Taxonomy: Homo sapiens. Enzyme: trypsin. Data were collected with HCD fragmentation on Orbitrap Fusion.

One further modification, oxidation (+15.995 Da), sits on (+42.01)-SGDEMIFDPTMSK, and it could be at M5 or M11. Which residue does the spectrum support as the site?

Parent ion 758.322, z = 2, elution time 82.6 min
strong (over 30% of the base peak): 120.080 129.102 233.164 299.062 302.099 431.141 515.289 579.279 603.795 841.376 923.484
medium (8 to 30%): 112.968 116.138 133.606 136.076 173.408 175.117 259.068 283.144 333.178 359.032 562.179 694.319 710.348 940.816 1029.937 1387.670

The observation of b5 at 562.179, y5 at 579.279 and y7 at 841.376 is consistent with M11 and inconsistent with M5. So it is M11: (+42.01)-SGDEMIFDPTM(+15.99)SK.

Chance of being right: 99%
Fragment ions: imm. F at 120.080, y1-H2O at 129.102, b3 at 302.099, b4 at 431.141, b5 at 562.179, y5 at 579.279, y7 at 841.376